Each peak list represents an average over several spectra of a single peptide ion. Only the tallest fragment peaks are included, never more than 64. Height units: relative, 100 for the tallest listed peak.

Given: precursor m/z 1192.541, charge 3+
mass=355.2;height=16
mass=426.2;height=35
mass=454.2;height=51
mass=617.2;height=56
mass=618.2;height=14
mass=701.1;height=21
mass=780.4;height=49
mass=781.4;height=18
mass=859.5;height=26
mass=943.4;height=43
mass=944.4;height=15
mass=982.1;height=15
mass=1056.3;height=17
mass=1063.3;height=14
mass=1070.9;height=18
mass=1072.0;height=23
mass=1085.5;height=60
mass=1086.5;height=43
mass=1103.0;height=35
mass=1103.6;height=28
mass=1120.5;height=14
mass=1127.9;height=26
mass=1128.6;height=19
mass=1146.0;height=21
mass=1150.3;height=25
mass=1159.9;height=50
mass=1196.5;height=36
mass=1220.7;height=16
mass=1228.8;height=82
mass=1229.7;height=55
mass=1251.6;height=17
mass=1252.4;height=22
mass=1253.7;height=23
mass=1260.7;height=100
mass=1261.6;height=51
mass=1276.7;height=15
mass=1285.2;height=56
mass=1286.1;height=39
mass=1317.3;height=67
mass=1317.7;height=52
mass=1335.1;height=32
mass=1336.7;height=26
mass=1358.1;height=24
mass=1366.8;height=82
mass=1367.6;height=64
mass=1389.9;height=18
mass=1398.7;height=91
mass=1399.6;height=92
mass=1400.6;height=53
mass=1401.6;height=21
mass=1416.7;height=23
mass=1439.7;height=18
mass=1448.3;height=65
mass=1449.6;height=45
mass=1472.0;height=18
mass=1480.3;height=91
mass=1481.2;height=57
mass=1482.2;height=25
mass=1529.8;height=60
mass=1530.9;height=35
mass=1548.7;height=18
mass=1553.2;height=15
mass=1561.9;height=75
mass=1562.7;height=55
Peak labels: 859.5 y8, 1085.5 y10 +PE, 1400.6 y13 +PAM(ox), 1103.0 y19^2+, 1159.9 y20^2+ +L, 1260.7 y22^2+ +TT, 1317.3 y23^2+ +I, 1398.7 y24^2+ +Y, 1480.3 y25^2+ +Y, 1561.9 y26^2+ +Y, 355.2 b3 +Q(pyro)EN, 454.2 b4 +V, 617.2 b5 +Y, 780.4 b6 +Y, 943.4 b7 +Y, 1056.3 b8 +I, 1251.6 y22-18^2+, 1127.9 b18-18^2+, 1553.2 y26-17^2+ or y26-18^2+, 618.2 b5 13C, 781.4 b6 13C, 944.4 b7 13C, 1086.5 y10 13C, 1401.6 y13 13C
Candidate peptides:
#1 Q(pyro)ENVYYYITTLNENYHM(ox)PAM(ox)PEGAEEGIRK [probable]
Modified residues: cyclisation to pyroglutamate on Q1, oxidation on M17 and oxidation on M20
Bonds covered: 11 of 29
Source protein: Pyruvate dehydrogenase E1 component (aceE, P0AFG8)
Residues: 683-712
Protein's organism: Escherichia coli
Residues whose order the peaks leave open: Q1-N3, N12-M17, P18-M20, P21-E22, G23-K30

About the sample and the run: The sample was taken from Escherichia coli. Fragmented using CID. Fragment masses are of low resolution, good to about 0.5 m/z.